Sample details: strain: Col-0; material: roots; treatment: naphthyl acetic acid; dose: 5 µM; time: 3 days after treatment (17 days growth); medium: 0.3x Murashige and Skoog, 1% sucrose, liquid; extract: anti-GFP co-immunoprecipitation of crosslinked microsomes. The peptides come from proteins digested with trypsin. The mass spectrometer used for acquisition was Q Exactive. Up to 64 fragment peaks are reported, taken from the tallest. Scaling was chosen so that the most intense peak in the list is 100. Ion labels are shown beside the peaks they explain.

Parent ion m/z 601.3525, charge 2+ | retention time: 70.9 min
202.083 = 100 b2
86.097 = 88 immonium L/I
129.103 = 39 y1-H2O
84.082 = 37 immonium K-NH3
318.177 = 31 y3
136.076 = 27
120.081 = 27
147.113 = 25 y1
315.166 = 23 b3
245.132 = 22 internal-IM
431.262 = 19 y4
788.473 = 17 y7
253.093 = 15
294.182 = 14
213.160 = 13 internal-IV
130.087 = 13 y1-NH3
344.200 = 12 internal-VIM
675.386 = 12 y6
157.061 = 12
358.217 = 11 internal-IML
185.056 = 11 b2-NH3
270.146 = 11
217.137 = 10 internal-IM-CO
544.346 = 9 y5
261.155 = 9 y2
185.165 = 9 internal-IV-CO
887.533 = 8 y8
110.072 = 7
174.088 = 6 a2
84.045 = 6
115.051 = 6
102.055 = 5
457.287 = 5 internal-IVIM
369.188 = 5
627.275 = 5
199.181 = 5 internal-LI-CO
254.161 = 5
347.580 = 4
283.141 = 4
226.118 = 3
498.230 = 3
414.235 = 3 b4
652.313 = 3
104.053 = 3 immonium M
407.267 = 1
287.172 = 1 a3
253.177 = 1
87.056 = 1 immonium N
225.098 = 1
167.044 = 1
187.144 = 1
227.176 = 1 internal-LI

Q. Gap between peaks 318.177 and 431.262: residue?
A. A difference of 113.085 is observed; it matches leucine or isoleucine (L/I), residue mass 113.084.

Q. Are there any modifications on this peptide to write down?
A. No, none.

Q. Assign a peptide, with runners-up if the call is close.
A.
  SNIVIMLIGNK | 99%

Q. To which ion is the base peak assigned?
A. m/z 202.083 represents b2, namely the first 2 residues (SN), charge 1+.

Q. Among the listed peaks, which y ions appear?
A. y1, y2, y3, y4, y5, y6, y7 and y8.

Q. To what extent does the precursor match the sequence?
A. The computed m/z is 601.3523; the error is therefore +0.3 ppm.

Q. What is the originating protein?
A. Ras-related protein RABA2a (RABA2A, O04486), residues 116 to 126; the same sequence is also encoded elsewhere (other genes: 1).